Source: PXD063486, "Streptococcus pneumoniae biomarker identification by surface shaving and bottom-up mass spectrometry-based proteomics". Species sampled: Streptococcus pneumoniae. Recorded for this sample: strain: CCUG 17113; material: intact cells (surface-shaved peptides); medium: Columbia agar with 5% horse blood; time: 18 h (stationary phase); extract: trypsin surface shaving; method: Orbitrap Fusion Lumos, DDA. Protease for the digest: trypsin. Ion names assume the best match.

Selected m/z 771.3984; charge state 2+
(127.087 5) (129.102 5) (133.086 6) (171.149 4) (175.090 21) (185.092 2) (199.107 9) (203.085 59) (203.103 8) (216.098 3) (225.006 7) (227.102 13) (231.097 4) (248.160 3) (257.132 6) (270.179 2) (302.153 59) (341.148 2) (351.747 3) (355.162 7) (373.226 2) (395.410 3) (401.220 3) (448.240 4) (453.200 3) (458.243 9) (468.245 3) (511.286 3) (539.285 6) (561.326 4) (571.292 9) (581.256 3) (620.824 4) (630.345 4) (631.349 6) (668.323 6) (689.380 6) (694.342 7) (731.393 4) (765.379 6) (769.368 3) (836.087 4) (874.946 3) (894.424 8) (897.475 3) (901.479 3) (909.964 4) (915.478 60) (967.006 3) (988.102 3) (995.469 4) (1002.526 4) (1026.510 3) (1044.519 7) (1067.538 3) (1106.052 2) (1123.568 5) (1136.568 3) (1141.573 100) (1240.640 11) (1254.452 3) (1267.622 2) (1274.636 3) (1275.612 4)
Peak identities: 248.16: y2 +TK | 448.24: y4 +AE | 561.33: y5 +L | 689.38: y6 +Q | 915.48: y8 +PE | 458.24: y8^2 | 1044.52: y9 +E | 1141.57: y10 +P | 571.29: y10^2 | 1240.64: y11 +V | 620.82: y11^2 | 203.09: b2 +AM | 302.15: b3 +V | 401.22: b4 +V | 129.10: y1-18 | 897.48: y8-18 | 1026.51: y9-18 | 1123.57: y10-18 | 175.09: a2 | 373.23: a4 | 199.11: int PE-28 | 203.10: int ET-28 | 227.10: int PE | 231.10: int ET | 355.16: int PEQ | 453.20: int PEPE | 468.25: int PEQL | 539.29: int PEQLA | 581.26: int PEPEQ | 668.32: int PEQLAE | 694.34: int PEPEQL
Suggested sequence: AMVVPEPEQLAETK
Posterior probability: 0.99
Mods: none
Chemical formula: C67H112N16O23S
Monoisotopic mass: 1540.7807 Da
Precursor error: +1.0 ppm
Intensity explained: 78%
Backbone bonds with an ion: 9 of 13
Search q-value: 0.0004
Measured neutral mass: 1540.782 Da